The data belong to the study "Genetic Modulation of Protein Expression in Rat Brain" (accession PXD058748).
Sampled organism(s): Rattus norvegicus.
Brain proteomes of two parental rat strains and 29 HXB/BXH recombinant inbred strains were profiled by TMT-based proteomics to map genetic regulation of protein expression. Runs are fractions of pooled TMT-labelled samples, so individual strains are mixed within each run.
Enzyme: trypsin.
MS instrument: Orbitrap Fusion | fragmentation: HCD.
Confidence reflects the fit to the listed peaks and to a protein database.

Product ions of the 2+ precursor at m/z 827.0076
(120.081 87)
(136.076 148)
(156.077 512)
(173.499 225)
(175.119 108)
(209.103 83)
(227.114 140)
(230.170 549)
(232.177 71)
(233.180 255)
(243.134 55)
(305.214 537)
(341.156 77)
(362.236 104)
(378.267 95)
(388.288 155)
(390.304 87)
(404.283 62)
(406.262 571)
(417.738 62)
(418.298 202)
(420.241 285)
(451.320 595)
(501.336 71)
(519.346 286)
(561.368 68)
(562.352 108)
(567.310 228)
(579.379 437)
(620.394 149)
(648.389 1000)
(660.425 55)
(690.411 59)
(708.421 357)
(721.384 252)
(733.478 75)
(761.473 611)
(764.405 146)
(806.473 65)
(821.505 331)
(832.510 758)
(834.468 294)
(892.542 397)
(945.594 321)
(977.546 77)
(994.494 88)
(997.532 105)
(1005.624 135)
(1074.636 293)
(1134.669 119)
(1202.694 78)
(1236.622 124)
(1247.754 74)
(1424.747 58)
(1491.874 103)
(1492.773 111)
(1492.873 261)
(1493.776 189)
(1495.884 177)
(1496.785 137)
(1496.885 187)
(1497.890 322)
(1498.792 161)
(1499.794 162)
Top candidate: [+304.2071]-TLEIALEQK[+304.2071]
Confidence: very strong, 99%
Close rivals: none
Modifications: a TMTpro tag on the N-terminus and a TMTpro tag on K9 | Precursor error: +0.0 ppm | Matched intensity: 54% | Backbone bonds with an ion: 8 of 8 | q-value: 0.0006 | From protein: ELKS/Rab6-interacting/CAST family member 1 (Erc1, Q811U3) | Location: 670-678 | Protein's organism: Rattus norvegicus | Order not shown by the fragments: none
Fragment ions: internal LE 243.134, cleaved tag 305.214, a1 378.267, b1 406.262, y1 451.320, b2-H2O 501.336, b2 519.346, y2-H2O 561.368, y2-NH3 562.352, y2 579.379, a3 620.394, b3 648.389, y3-H2O 690.411, y3 708.421, a4 733.478, b4 761.473, y4 821.505, b5 832.510, y5 892.542, b6 945.594, y6 1005.624, b7 1074.636, y7 1134.669, b8 1202.694, y8 1247.754